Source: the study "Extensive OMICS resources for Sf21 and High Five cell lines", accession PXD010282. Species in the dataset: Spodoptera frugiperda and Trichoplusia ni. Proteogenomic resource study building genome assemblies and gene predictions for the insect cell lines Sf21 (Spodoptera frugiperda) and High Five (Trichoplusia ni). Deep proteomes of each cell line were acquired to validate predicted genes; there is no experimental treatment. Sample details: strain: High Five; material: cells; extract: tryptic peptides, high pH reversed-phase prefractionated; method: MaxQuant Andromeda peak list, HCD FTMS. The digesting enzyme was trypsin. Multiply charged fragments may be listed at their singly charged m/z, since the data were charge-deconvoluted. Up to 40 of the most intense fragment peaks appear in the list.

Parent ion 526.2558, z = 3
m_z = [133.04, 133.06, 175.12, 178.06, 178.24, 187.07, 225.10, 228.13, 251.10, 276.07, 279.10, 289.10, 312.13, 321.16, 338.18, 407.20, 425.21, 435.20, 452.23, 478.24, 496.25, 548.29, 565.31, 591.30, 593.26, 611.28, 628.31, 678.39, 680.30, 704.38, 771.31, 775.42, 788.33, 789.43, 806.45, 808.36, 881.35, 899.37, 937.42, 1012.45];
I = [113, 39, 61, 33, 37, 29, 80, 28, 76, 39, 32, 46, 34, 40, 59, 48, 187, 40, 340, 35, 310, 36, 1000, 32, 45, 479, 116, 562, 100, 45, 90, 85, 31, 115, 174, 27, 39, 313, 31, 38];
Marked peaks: 565.31 y(4); 678.39 y(5); 611.28 b(6); 452.23 y(3); 899.37 b(8); 496.25 b(5); 425.21 b(4); 806.45 y(6); 789.43 y(6)-NH3; 133.04 immonium C(cam); 771.31 b(7); 225.10 b(2); 175.12 y(1); 338.18 y(2); 407.20 b(4)-H2O; 289.10 internal-C(cam)Q; 593.26 b(6)-H2O; 321.16 y(2)-NH3; 435.20 y(3)-NH3; 276.07 internal-DC(cam); 881.35 b(8)-H2O; 1012.45 b(9); 548.29 y(4)-NH3; 478.24 b(5)-H2O; 312.13 b(3); 187.07 internal-AD; 228.13 internal-IN
ID: HSSLADC(cam)QIINYR
Match probability: 99%
Alternative assignments: none
Chemical formula: C66H105N21O22S
Explained intensity: 86%
Cleavages seen: 11 of 12
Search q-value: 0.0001
Taxon: Trichoplusia ni